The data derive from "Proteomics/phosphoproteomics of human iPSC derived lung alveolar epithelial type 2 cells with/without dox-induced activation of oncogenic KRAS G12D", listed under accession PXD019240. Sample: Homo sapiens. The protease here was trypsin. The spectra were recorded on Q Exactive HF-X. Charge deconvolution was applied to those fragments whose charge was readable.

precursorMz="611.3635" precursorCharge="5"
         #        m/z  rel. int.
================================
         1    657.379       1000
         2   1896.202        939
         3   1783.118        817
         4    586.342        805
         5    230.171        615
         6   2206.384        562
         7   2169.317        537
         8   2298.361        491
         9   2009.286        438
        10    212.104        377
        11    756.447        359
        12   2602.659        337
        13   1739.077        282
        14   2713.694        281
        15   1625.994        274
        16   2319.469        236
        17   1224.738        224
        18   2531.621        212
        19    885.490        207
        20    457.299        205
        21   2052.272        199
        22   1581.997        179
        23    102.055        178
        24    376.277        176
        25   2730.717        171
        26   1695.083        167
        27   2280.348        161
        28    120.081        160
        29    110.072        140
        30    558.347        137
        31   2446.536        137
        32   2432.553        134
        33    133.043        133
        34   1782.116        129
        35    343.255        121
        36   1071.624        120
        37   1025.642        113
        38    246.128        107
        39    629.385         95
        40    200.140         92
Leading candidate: (tmt)-INEAVEC(cam)LLSLK(tmt)AQYK(tmt)EK(tmt)
Estimated confidence: almost certain, 99%
Mods: a TMT 6/10/11-plex tag on the N-terminus, carbamidomethylation on C7, a TMT 6/10/11-plex tag on K12, a TMT 6/10/11-plex tag on K16 and a TMT 6/10/11-plex tag on K18 | Chemical formula: C126[13C]16H238N28[15N]4O38S | Calculated monoisotopic mass: 3051.7814 Da | Mass error: -0.1 ppm | Explained intensity: 42% | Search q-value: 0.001 | Source protein: Bifunctional glutamate/proline--tRNA ligase (EPRS1, P07814) | Protein's organism: Homo sapiens | Measured neutral mass: 3051.781 Da | Order not shown by the fragments: C7-L9, A13-Q14, Y15-E17
Fragment ions: E immonium 102.06 | C(cam) immonium 133.04 | tag ion 230.17 | b1 343.26 | y1 376.28 | b2 457.30 | a3 558.35 | b3 586.34 | a4 629.39 | b4 657.38 | b5 756.45 | b6 885.49 | y4 1025.64 | y6 1224.74 | y7 1582.00 | y8 1695.08 | y9 1782.12 | y13-NH3 2280.35